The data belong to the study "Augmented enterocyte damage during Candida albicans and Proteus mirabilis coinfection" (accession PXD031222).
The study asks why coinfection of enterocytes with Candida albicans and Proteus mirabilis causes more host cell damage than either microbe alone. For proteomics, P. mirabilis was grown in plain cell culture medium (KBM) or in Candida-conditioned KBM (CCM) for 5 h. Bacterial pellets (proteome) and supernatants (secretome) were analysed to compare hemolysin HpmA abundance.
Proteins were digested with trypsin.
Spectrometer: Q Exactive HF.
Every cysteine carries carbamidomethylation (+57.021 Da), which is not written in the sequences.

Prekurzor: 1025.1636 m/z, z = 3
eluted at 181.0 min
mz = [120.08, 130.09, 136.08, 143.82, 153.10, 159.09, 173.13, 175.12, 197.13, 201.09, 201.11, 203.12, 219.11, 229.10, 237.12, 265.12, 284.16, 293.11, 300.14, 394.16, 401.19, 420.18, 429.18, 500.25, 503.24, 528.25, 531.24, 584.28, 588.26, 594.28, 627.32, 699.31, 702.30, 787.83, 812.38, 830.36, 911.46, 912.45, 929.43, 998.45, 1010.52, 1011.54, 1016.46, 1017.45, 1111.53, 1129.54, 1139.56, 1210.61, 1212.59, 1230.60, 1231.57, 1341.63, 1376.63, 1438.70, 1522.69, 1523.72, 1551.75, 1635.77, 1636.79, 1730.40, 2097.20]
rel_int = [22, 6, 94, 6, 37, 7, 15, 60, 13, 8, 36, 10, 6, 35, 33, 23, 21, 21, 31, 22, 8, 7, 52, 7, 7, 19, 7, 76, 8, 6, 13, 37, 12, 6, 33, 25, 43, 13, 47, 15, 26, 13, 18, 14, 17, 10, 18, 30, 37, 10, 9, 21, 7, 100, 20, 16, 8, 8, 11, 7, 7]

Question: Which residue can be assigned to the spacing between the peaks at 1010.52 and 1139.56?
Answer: The step is 129.04; glutamate (E) has residue mass 129.04 and matches it.

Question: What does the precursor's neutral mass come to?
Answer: The expression (m/z − 1.00728) × 3 evaluates to 3072.469 Da.

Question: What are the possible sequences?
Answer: MVYHGNQVSLTYEIPMAEVVLDFFDR
Confidence: 99%

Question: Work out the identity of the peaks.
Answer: 1438.70: y_12; 136.08: imm. Y; 584.28: y_4; 175.12: y_1; 429.18: internal-PMAE; 929.43: b_8; 911.46: y_7; 1212.59: b_11-18; 699.31: y_5; 201.11: internal-PM-28; 229.10: internal-PM; 237.12: internal-TY-28; 812.38: y_6; 300.14: internal-PMA; 1210.61: y_10; 1010.52: y_8; 830.36: b_7; 265.12: internal-TY; 120.08: imm. F; 394.16: internal-TYE; 293.11: internal-YE; 1341.63: y_11; 1522.69: b_13; 528.25: internal-PMAEV; 1016.46: b_9; 1139.56: y_9; 1111.53: b_10-18; 998.45: b_9-18; 702.30: b_6; 203.12: a_2; 1230.60: b_11; 1129.54: b_10; 1635.77: b_14; 201.09: internal-AE; 588.26: b_5; 531.24: b_4; 420.18: y_3-17; 1376.63: b_12-17; 503.24: a_4; 219.11: y_3^2+

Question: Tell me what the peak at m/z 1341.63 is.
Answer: m/z 1341.63 is labelled y_11, which refers to the last 11 residues (MAEVVLDFFDR), charge 1+.

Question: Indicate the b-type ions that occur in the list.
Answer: b4, b5, b6, b7, b8, b9, b10, b11, b13 and b14.

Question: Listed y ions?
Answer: y1, y3, y4, y5, y6, y7, y8, y9, y10, y11 and y12.

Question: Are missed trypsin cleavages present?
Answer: None were missed.